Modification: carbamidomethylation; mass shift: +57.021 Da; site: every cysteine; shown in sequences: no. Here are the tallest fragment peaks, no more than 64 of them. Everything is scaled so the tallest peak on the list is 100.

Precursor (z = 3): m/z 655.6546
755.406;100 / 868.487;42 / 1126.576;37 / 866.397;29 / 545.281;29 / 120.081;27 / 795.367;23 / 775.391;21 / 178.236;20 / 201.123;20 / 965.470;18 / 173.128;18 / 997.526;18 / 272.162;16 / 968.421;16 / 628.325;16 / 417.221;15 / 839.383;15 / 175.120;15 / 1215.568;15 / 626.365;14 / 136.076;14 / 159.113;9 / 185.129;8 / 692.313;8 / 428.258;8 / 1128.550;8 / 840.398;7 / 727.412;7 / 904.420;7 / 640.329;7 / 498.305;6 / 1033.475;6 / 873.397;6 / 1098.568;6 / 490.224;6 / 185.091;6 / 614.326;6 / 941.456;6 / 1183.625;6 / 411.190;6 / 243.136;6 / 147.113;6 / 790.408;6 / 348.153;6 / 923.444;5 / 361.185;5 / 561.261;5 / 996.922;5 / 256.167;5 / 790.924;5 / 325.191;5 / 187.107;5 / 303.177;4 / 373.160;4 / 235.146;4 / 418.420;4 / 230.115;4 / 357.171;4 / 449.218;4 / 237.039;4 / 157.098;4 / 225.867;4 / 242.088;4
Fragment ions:
mz,ion
755.406,b7
868.487,b8
1126.576,b10
545.281,y4
120.081,b2-NH3++
997.526,b9
968.421,y7
628.325,b11-H2O++
417.221,y3
839.383,y6
175.120,y1
626.365,b6
692.313,y5
727.412,a7
498.305,b4
1033.475,y8-CH4SO
243.136,internal-LE
303.177,y2
Hits:
* VRLEGAELEEFM[Oxidation]QNQR [very high]
Elemental formula: C82H133N25O29S
Calculated monoisotopic mass: 1963.9422 Da
Backbone bonds with an ion: 11 of 15
Source protein: Cleavage and polyadenylation specificity factor subunit 2 (LOC113492478, A0A7E5VBS3)
Residues: 385-400
Organism: Trichoplusia ni
Measured neutral mass: 1963.942 Da
Stretches of unproven order: V1-E4, G5-A6

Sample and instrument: The study's record names Spodoptera frugiperda and Trichoplusia ni. Sample details: strain: High Five; material: cells; extract: tryptic peptides, high pH reversed-phase prefractionated; method: MaxQuant Andromeda peak list, HCD FTMS. The sample was digested using trypsin. Fragment m/z values are singly charged equivalents where a charge could be assigned, and as recorded otherwise.